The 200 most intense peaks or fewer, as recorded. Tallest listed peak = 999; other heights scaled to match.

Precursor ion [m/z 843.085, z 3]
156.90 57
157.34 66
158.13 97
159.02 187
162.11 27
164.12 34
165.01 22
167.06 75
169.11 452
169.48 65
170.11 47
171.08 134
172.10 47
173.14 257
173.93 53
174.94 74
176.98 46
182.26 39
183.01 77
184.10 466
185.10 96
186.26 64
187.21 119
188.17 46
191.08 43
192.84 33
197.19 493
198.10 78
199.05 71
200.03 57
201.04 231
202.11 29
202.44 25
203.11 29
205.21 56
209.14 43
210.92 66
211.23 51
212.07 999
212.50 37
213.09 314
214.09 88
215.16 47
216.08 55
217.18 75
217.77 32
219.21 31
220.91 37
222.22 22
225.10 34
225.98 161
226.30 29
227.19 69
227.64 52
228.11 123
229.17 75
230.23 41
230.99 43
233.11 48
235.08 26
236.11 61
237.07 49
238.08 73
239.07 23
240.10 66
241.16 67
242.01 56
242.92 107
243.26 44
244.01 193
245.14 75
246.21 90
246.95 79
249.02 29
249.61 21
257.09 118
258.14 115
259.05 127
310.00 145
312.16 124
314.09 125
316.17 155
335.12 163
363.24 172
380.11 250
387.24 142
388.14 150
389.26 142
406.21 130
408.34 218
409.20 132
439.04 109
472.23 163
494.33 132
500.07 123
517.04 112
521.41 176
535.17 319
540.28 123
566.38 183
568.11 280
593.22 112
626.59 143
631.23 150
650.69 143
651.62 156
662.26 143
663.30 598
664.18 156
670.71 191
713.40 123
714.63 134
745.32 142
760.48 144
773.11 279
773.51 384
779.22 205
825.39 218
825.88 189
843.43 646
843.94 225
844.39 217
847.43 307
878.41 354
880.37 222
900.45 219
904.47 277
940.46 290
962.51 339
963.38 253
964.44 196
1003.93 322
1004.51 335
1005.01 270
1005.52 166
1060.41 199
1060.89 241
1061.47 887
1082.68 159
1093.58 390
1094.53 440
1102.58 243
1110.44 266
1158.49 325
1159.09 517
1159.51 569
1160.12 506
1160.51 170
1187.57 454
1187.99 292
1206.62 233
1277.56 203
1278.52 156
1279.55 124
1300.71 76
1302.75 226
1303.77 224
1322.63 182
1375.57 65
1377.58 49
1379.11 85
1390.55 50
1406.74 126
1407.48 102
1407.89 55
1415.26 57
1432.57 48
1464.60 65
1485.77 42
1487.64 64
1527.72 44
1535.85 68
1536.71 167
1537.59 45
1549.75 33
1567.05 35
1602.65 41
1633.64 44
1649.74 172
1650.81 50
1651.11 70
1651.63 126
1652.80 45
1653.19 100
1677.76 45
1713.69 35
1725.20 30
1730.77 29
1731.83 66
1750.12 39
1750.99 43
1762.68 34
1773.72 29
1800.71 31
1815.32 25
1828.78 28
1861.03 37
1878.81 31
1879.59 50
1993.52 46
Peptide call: [+57.0215]-PGPVIEEVNEEALMDAIKEQMK 85%; alternatively none of these 15%
Mods: carbamidomethylation on the N-terminus
Calculated mass: 2526.2346 Da
Matched intensity: 29%
Bond coverage: 16 of 21
Residues the ladder does not order: P3-V4, A16-I17, Q20-K22
Ions assigned:
| m/z | ion |
|---|---|
| 212.07 | b2 |
| 1061.47 | b19(2+) |
| 663.30 | y5 |
| 184.10 | a2 |
| 1187.57 | y21(2+) |
| 1093.58 | y9 |
| 878.41 | b8 |
| 962.51 | y8 |
| 1158.49 | y20(2+) |
| 1003.93 | y17(2+) |
| 535.17 | y4 |
| 847.43 | y7 |
| 963.38 | y8 13C |
| 1206.62 | y10 |
| 408.34 | b4 |
| 825.39 | y14(2+) |
| 779.22 | b7 |
| 1277.56 | y11 |
| 1060.41 | y18(2+) |
| 521.41 | b5 |
| 1649.74 | y14 |
| 664.18 | y5 13C |
| 1278.52 | y11 13C |
| 388.14 | y3-H2O |
| 406.21 | y3 |
| 1406.74 | y12 |
| 1535.85 | y13 |
| 1731.83 | y15-NH3 |
| 1650.81 | y14 13C |
| 1730.77 | y15-H2O |

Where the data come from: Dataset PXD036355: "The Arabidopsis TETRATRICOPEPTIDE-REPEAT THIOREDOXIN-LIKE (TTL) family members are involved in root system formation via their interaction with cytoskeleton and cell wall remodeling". Sample species: Arabidopsis thaliana. Enzymatic digestion was performed using trypsin. The peptides were measured on Orbitrap Fusion. Fragment masses are of low resolution, good to about 0.5 m/z.